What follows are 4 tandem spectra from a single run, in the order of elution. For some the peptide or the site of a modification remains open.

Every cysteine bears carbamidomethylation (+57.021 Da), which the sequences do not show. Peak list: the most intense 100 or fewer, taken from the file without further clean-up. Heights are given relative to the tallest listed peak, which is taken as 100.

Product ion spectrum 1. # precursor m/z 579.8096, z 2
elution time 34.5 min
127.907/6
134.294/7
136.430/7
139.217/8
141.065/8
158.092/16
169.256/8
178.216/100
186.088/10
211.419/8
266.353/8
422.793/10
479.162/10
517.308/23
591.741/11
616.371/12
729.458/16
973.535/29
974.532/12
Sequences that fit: {"NADELVK[GG]QK": "75%", "NADELVKQK[GG]": "25%"}
The peaks do not settle the modification site.
Peak identities (first sequence):
158.09 a(2)
186.09 b(2)
517.31 y(3)
616.37 y(4)
729.46 y(5)
973.54 y(7)
974.53 y(7) isotope

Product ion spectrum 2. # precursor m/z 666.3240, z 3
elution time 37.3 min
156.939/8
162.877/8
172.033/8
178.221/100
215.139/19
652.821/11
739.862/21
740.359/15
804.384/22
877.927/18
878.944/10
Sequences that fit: {"ELFESSTNNNKDTK[GG]QK": "40%", "ELFESSTNNNK[GG]DTKQK": "35%", "ELFESSTNNNKDTKQK[GG]": "15%"}
The peaks do not settle the modification site.
Peak identities (first sequence):
215.14 a(2)
652.82 y(10)(2+)
739.86 y(12)(2+)
740.36 y(12)(2+) isotope
804.38 y(13)(2+)
877.93 y(14)(2+)

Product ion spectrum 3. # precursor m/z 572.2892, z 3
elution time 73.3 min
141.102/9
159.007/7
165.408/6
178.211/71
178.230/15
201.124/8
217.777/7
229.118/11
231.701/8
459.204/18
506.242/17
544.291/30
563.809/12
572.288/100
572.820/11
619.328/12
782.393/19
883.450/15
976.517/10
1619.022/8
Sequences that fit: {"IDFK[GG]DVTYLTEEK": "90%"}
Theoretical neutral mass: 1713.8461 Da
Peak identities:
201.12 a(2)
229.12 b(2)
506.24 y(4)
572.29 prec(3+)
619.33 y(5)
782.39 y(6)
883.45 y(7)

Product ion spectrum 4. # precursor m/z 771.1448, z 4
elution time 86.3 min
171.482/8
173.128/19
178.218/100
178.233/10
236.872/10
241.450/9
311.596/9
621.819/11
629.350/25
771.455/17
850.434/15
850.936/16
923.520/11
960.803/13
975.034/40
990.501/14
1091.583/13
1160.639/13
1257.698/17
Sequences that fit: {"GGDGPM[Oxidation]CRPVILLPEDTPPFLELK[GG]GSR": "60%"}
Peak identities:
629.35 y(10)(2+)
850.43 y(14)(2+)
850.94 y(14)(2+) isotope
1160.64 y(9)
1257.70 y(10)

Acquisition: organism=Homo sapiens. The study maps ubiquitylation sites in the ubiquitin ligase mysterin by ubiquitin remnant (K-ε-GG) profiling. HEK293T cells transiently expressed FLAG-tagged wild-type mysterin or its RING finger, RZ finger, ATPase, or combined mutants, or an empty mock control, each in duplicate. Digest: trypsin. Fragmentation was carried out by HCD, with Orbitrap Fusion Lumos as the instrument.